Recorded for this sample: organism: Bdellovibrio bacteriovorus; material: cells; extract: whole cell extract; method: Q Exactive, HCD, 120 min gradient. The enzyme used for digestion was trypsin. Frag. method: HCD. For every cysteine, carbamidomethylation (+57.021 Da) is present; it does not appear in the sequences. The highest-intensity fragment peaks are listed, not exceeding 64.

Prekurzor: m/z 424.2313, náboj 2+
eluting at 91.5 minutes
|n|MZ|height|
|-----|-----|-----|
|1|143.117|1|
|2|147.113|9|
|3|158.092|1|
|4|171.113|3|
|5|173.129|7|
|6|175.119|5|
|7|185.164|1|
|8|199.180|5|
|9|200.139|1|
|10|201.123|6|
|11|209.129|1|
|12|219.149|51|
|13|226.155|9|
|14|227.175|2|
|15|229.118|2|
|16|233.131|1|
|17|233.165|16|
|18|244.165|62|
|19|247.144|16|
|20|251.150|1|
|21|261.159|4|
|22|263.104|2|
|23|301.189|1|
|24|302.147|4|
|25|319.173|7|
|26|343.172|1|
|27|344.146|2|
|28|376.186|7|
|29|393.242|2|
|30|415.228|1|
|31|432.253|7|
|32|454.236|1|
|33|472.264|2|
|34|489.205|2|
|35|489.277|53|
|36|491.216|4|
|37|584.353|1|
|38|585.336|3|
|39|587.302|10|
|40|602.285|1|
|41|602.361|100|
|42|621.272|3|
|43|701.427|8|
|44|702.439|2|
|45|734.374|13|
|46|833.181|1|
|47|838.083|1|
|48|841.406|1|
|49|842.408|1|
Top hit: IFDLDPK (0.99)
PTMs: none | Chemical formula: C40H62N8O12 | Neutral mass: 846.448 Da
Peak labels:
- y1, 147.113
- y2-H2O, 226.155
- a2, 233.165
- y2, 244.165
- b2, 261.159
- int DLD, 344.146
- b3, 376.186
- p-H2O(2+), 415.228
- int FDLD, 491.216
- y5, 587.302
- y6, 734.374